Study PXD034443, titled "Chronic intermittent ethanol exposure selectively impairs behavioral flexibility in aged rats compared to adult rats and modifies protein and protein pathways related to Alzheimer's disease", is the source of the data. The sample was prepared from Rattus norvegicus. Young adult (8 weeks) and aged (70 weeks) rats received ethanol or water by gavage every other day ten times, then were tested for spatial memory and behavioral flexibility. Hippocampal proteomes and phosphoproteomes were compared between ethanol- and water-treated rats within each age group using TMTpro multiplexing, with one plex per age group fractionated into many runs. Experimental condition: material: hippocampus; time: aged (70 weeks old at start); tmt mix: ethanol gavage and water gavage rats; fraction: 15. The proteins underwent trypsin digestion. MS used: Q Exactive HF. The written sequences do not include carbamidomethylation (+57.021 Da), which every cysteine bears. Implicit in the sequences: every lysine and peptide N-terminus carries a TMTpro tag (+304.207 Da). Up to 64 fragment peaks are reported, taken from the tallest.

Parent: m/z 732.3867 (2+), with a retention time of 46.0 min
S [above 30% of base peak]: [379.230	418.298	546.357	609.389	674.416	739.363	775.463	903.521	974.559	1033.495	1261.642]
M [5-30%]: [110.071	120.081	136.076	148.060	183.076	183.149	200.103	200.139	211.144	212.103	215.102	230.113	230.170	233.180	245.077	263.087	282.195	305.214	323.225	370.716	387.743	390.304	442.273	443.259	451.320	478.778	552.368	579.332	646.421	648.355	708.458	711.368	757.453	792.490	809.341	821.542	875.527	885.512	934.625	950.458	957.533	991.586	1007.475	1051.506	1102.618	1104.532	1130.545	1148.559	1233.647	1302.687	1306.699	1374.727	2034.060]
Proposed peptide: LQQTQAQVDE [confident]
Elemental formula: C55[13C]7H103N15[15N]2O23
Monoisotopic mass: 1462.7588 Da
Precursor error: +0.0 ppm
Intensity explained: 42%
Bond coverage: 9 of 9
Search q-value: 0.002
Source protein: Vesicle-associated membrane protein 2 (Vamp2, P63045)
Protein positions: 32-41
Matched peaks: y1 = 148.060, y2 = 263.087, b1 = 418.298, b2 = 546.357, b3 = 674.416, b4 = 775.463, b5 = 903.521, b6 = 974.559, b7 = 1102.618, y2-18 = 245.077, b4-18 = 757.453, b5-18 = 885.512, b6-17 = 957.533, a1 = 390.304, a3 = 646.421, a5 = 875.527, intact tag = 305.214